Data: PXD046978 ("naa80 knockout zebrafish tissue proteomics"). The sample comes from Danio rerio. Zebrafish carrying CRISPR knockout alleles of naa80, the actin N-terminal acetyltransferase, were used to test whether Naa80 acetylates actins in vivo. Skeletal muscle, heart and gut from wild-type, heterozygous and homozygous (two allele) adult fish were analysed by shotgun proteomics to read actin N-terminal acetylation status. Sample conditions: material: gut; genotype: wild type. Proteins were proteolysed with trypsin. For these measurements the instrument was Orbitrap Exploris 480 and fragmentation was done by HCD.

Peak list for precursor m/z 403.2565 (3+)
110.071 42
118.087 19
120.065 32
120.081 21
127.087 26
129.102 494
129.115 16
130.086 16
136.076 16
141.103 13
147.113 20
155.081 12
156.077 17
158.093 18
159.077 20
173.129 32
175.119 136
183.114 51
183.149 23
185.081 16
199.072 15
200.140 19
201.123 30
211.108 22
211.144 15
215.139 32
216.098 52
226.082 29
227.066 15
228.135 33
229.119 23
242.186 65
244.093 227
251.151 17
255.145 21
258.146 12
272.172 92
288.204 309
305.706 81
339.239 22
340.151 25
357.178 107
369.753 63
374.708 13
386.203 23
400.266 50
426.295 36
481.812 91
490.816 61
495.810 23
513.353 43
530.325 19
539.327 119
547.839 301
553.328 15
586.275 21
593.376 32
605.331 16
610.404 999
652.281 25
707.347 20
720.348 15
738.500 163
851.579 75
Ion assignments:
  129.12 immonium R
  158.09 y1-NH3
  175.12 y1
  183.15 int PL-CO
  200.14 a2
  211.11 b2-NH3
  211.14 int PL
  216.10 int NE-CO
  226.08 int NE-H2O
  228.14 b2
  242.19 int LK
  244.09 int NE
  255.15 y2-NH3
  272.17 y2
  305.71 y5^2
  339.24 int LKP
  340.15 b3-NH3
  357.18 b3
  369.75 y6^2
  400.27 y3
  426.30 y7^2
  481.81 y8-H2O^2
  490.82 y8^2
  513.35 y4
  539.33 y9-NH3^2
  547.84 y9^2
  593.38 y5-NH3
  610.40 y5
  738.50 y6
  851.58 y7
Proposed sequence: INELKPLKPR (65%); INELKPIKPR (30%)